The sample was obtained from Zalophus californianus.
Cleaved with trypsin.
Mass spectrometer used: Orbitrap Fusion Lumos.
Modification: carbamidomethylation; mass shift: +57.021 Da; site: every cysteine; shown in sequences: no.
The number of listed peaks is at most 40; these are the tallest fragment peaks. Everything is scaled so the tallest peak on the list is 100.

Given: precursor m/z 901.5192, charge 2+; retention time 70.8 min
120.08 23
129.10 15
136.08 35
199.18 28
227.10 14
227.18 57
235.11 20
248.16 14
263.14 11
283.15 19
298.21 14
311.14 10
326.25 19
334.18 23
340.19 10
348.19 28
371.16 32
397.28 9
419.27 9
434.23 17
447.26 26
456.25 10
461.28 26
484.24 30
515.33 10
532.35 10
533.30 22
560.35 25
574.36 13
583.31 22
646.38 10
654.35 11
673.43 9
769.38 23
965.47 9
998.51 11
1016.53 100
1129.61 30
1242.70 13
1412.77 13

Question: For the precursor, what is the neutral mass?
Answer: 1801.024 Da; that is (m/z − 1.00728) times 2.

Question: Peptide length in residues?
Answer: Number of residues: 17.

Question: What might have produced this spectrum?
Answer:
  LLVYAILPSGEIVADTK: confident

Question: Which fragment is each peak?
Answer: 248.16 (y(2)), 434.23 (y(4)), 533.30 (y(5)), 646.38 (y(6)), 1016.53 (y(10)), 1129.61 (y(11)), 1242.70 (y(12)), 227.18 (b(2)), 326.25 (b(3)), 560.35 (b(5)), 673.43 (b(6)), 129.10 (y(1)-H2O), 998.51 (y(10)-H2O), 199.18 (a(2)), 532.35 (a(5)), 235.11 (YA internal), 263.14 (VY internal), 298.21 (AIL internal), 334.18 (VYA internal), 348.19 (YAI internal), 371.16 (PSGE internal), 447.26 (LVYA internal), 461.28 (YAIL internal), 484.24 (PSGEI internal), 583.31 (PSGEIV internal), 136.08 (imm(Y))

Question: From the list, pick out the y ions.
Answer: y2, y4, y5, y6, y10, y11 and y12.

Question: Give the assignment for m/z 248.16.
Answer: The identity of the m/z 248.16 peak is y(2): the last 2 residues (TK), charge 1+.

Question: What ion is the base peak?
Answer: m/z 1016.53 is y(10): the last 10 residues (PSGEIVADTK), charge 1+.

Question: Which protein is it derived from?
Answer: Pregnancy zone protein-like isoform X1 (LOC113922136, A0A6J2D000), residues 538 to 554.